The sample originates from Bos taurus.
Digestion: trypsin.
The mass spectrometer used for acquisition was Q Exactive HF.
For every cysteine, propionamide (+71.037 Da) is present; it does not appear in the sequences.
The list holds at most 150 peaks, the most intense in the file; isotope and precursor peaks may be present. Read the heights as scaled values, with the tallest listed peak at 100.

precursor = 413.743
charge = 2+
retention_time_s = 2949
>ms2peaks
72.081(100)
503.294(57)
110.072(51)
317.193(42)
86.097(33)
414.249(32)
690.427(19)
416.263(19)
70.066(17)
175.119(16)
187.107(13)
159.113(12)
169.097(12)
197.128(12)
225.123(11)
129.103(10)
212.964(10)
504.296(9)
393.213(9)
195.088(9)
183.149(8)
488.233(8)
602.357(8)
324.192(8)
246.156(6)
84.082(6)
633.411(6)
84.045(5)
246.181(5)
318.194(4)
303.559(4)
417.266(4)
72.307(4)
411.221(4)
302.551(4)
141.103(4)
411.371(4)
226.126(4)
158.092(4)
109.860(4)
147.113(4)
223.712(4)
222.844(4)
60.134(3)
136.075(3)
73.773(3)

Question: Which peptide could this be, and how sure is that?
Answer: [Gln->pyro-Glu]-QIVSVAAR (very strong)

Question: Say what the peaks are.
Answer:
175.119,y1
246.156,y2
317.193,y3
416.263,y4
503.294,y5
602.357,y6
225.123,b2
324.192,b3
411.221,b4
158.092,y1-NH3
393.213,b4-H2O
84.045,a1
197.128,a2
159.113,internal VS-CO
169.097,internal VS-H2O
187.107,internal VS
72.081,V immonium
86.097,L/I immonium
226.126,b2 isotope
318.194,y3 isotope
417.266,y4 isotope
504.296,y5 isotope

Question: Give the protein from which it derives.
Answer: Isochorismatase domain containing 2 (ISOC2, A0AAA9TUB0), residues 35 to 42.

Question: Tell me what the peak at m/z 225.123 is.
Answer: The peak at m/z 225.123 comes from b2, that is, the first 2 residues (QI), charge 1+.

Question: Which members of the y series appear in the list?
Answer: y1, y2, y3, y4, y5 and y6.

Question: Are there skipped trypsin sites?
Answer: Missed cleavages: none.